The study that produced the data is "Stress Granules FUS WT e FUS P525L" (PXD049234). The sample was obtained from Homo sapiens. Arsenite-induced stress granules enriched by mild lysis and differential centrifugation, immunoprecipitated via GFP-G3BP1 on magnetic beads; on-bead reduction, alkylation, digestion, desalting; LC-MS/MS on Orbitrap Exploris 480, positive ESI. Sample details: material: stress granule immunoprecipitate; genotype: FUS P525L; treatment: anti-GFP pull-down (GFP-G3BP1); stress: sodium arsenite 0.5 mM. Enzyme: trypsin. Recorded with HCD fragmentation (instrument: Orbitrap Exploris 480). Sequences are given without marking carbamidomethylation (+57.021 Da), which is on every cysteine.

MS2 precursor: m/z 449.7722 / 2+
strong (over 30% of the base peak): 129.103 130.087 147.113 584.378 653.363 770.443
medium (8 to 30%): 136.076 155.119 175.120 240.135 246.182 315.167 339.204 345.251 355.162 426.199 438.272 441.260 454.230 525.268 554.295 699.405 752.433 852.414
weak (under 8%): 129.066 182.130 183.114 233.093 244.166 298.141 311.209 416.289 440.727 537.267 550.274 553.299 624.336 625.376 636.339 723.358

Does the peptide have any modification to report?
Nope.

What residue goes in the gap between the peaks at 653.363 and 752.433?
A gap of 99.070 fits valine (V), residue mass 99.068.

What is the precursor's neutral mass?
From (m/z − 1.00728) × 2 we get 897.530 Da.

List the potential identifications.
{"KADPAAVVK": "99%"}

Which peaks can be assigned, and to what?
147.113 y1, 246.182 y2, 345.251 y3, 416.289 y4, 244.166 y5++, 584.378 y6, 699.405 y7, 770.443 y8, 315.167 b3, 554.295 b6, 653.363 b7, 752.433 b8, 129.103 y1-H2O, 130.087 y1-NH3, 182.130 b2-H2O, 183.114 b2-NH3, 298.141 b3-NH3, 537.267 b6-NH3, 636.339 b7-NH3, 441.260 p-NH3++, 240.135 int(PAA), 339.204 int(PAAV), 355.162 int(ADPA), 438.272 int(PAAVV)